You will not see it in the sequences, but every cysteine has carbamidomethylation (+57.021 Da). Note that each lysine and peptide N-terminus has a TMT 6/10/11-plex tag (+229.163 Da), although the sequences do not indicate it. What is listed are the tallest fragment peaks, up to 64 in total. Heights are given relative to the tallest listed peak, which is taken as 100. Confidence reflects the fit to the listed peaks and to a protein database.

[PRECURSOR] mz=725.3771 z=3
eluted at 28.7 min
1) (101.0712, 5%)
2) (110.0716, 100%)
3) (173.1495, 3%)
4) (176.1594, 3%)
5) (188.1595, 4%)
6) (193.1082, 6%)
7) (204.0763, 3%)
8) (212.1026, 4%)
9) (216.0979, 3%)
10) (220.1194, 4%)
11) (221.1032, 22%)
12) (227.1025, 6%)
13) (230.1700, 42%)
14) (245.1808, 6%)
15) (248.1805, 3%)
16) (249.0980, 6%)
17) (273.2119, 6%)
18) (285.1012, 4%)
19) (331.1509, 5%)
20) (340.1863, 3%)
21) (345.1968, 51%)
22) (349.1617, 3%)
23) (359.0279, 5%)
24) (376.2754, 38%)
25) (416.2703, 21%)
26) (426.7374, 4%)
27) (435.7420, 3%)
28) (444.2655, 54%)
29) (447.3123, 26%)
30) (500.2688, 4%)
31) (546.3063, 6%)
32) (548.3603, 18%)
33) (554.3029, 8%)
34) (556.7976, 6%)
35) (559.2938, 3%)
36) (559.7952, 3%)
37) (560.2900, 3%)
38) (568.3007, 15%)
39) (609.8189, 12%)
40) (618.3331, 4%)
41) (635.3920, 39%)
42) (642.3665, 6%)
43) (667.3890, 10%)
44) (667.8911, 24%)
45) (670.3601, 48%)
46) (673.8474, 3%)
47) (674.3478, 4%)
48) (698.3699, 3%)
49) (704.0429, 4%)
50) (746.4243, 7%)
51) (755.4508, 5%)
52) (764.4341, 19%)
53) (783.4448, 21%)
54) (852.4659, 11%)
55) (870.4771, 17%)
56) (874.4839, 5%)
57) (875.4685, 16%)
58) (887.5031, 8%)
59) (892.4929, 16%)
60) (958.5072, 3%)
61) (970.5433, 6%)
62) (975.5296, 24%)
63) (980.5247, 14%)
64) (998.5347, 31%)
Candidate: DVPELSQHM[Oxidation]QESTAK
Conf.: 99%
Runners-up: none
PTMs: oxidation on M9
Elemental formula: C86[13C]8H154N22[15N]2O32S
Precursor error: +0.2 ppm
Matched intensity: 78%
Bond coverage: 13 of 14
Source protein: Dystonin (Dst, Q91ZU6)
Position in protein: 4229-4243
Taxon: Mus musculus
Neutral mass: 2173.109 Da
Peak identities: 101.0712 imm(Q) | 110.0716 imm(H) | 216.0979 internal-SQ | 227.1025 internal-PE | 230.1700 whole tag | 285.1012 internal-HM[Oxidation] | 340.1863 internal-PEL | 345.1968 b1 | 376.2754 y1 | 416.2703 a2 | 444.2655 b2 | 447.3123 y2 | 548.3603 y3 | 559.2938 b8-H2O^2+ | 559.7952 b8-H2O^2+ 13C | 568.3007 b8^2+ | 635.3920 y4 | 642.3665 a4 | 670.3601 b4 | 704.0429 parent-CH4SO^3+ | 746.4243 y5-H2O | 755.4508 a5 | 764.4341 y5 | 783.4448 b5 | 852.4659 b6-H2O | 870.4771 b6 | 874.4839 y6-H2O | 875.4685 y6-NH3 | 892.4929 y6 | 970.5433 a7 | 975.5296 y7-CH4SO | 980.5247 b7-H2O | 998.5347 b7

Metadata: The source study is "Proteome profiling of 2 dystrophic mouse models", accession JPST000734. Species sampled: Mus musculus. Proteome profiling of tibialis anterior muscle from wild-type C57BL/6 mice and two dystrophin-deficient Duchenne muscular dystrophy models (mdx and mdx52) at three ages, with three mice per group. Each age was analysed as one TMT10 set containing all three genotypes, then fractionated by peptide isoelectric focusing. Experimental condition: strain: C57BL/6 background; material: tibialis anterior muscle; health: mixed: healthy and Duchenne muscular dystrophy models; multiplexed genotypes: wild type, mdx, mdx52 (3 mice each); fraction: IEF fraction 52. The digestion used trypsin. Mass spectrometer: Q Exactive. Fragmentation method: HCD.